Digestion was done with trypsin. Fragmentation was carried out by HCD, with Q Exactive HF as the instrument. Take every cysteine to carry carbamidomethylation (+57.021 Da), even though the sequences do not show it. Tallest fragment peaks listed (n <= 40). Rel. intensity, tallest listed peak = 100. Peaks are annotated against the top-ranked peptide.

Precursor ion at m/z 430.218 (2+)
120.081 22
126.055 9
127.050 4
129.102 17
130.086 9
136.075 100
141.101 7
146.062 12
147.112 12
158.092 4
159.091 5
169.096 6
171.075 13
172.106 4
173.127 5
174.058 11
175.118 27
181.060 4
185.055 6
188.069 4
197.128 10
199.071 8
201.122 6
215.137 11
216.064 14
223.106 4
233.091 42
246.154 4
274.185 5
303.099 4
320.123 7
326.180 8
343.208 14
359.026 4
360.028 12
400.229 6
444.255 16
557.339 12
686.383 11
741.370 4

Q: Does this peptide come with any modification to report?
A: Yes. The peptide carries the following: acetylation on the N-terminus.

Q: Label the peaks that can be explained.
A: 175.118 y1 | 246.154 y2 | 343.208 y3 | 444.255 y4 | 557.339 y5 | 686.383 y6 | 174.058 b1 | 303.099 b2 | 158.092 y1-NH3 | 326.180 y3-NH3 | 146.062 a1

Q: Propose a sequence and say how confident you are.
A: (+42.01)-MEITPAR
Chance of being right: 99%

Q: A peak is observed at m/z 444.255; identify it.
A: mz=444.255; ion=y4; description=the last 4 residues (TPAR), charge 1+

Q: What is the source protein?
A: General transcription factor IIH subunit 4 (Gtf2h4, O70422), residues 1 to 7.